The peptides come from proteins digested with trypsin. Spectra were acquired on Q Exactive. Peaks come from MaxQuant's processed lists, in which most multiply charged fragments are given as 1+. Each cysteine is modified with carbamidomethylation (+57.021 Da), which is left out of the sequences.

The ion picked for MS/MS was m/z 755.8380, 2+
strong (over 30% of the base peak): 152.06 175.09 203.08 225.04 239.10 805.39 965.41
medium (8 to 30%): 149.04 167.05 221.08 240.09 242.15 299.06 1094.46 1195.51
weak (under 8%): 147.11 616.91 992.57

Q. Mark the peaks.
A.
mz,ion
147.11,y1 +K
805.39,y7
965.41,y8 +C
1094.46,y9 +E
1195.51,y10 +T
203.08,b2 +AM
175.09,a2

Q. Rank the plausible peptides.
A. AMLTECPSSCQVK (0.99)

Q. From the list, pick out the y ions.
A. y1, y7, y8, y9 and y10.

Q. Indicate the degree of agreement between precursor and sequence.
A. Compared with the calculated m/z (755.8386), the error amounts to -0.7 ppm.

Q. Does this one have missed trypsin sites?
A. Zero missed sites.